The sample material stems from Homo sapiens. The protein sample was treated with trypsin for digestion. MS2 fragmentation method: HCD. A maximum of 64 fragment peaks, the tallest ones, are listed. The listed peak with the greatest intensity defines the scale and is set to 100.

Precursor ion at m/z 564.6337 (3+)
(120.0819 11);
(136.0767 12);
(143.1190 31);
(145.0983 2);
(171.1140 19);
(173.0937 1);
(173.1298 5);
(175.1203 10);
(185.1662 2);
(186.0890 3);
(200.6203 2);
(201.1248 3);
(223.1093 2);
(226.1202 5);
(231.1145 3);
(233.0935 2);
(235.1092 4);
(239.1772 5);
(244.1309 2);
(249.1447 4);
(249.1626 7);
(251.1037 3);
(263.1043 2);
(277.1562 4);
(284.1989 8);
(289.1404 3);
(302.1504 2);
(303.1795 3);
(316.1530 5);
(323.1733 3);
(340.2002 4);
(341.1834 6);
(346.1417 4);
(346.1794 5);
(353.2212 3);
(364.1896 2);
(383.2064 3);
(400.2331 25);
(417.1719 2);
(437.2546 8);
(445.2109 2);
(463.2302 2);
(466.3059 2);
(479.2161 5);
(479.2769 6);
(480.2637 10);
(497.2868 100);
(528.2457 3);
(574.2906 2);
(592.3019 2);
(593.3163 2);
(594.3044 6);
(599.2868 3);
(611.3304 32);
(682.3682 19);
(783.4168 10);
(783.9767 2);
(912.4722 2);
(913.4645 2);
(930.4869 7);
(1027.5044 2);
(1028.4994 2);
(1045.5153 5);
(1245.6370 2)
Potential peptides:
- AVIYSLN[Deamidated]FTANPPQR: secure
Formula: C77H118N20O23; Theoretical neutral mass: 1690.8679 Da; Precursor error: +6.7 ppm; Intensity explained: 86%; Protein's organism: Homo sapiens; Order not fixed by the main ion series: A1-V2, S5-L6
Explained peaks: 120.0819 -> immonium F, 136.0767 -> immonium Y, 143.1190 -> a2, 145.0983 -> TA-CO internal, 171.1140 -> b2, 173.0937 -> TA internal, 173.1298 -> SL-CO internal, 175.1203 -> y1, 186.0890 -> AN internal, 200.6203 -> y3^2, 201.1248 -> SL internal, 223.1093 -> YS-CO internal, 226.1202 -> PQ internal, 233.0935 -> YS-H2O internal, 235.1092 -> N[Deamidated]F-CO internal, 249.1447 -> y4^2, 249.1626 -> IY-CO internal, 251.1037 -> YS internal, 263.1043 -> N[Deamidated]F internal, 277.1562 -> IY internal, 284.1989 -> b3, 303.1795 -> y2, 316.1530 -> SLN[Deamidated] internal, 323.1733 -> PPQ internal, 346.1794 -> IYS-H2O internal, 364.1896 -> IYS internal, 383.2064 -> y3-NH3, 400.2331 -> y3, 479.2161 -> YSLN[Deamidated] internal, 479.2769 -> y4-H2O, 480.2637 -> y4-NH3, 497.2868 -> y4, 594.3044 -> y5-NH3, 611.3304 -> y5, 682.3682 -> y6, 783.4168 -> y7, 912.4722 -> y8-H2O, 913.4645 -> y8-NH3, 930.4869 -> y8, 1027.5044 -> y9-H2O, 1028.4994 -> y9-H2O+i, 1045.5153 -> y9, 1245.6370 -> y11